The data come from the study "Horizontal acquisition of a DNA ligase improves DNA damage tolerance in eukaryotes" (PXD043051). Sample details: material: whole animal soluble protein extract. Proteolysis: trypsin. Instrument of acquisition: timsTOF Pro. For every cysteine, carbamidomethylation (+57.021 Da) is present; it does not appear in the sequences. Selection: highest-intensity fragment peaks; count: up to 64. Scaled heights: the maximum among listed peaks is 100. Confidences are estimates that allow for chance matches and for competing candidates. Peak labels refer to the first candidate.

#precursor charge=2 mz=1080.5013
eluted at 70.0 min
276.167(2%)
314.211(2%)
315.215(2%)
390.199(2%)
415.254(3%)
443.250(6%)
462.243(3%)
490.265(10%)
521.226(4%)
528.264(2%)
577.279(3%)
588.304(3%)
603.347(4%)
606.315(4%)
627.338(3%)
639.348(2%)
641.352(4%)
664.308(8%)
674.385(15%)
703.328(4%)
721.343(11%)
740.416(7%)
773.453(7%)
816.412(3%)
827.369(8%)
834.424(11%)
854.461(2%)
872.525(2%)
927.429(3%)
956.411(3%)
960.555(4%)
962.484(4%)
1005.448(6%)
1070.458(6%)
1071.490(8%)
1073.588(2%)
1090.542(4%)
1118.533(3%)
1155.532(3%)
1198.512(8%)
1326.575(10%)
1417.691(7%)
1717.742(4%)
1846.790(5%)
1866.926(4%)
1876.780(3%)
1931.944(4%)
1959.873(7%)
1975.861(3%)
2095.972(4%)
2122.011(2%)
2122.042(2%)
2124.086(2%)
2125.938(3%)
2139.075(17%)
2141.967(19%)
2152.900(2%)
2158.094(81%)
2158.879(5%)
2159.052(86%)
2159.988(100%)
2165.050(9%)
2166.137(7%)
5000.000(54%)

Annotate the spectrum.
- y(2) +TR, 276.167
- y(3) +W, 462.243
- y(4) +D, 577.279
- y(5) +S, 664.308
- y(6) +Y, 827.369
- y(7) +E, 956.411
- y(8) +N, 1070.458
- y(9) +Q, 1198.512
- y(10) +Q, 1326.575
- y(13) +YDI, 1717.742
- y(14) +E, 1846.790
- y(15) +I, 1959.873
- b(3) +SLI, 314.211
- b(4) +E, 443.250
- b(5) +Y, 606.315
- b(6) +D, 721.343
- b(7) +I, 834.424
- b(8) +Q, 962.484
- b(9) +Q, 1090.542
- b(5)-H2O, 588.304
- b(6)-H2O, 703.328
- b(7)-H2O, 816.412
- a(4), 415.254
- precursor-H2O^2, 1071.490
- precursor, 2159.988
- IEYD internal, 521.226

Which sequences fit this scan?
SLIEYDIQQNEYSDWTR (0.99)
Apparently also in the isolation window: LIIDDAVNDDNSVVALSQQK, 2+, precursor 1079.06. Ions: y(4) 490.265, y(5) 603.347, b(6) 641.352, y(6) 674.385, b(7) 740.416, y(7) 773.453, b(8) 854.461, y(8) 872.525, y(13) 1417.691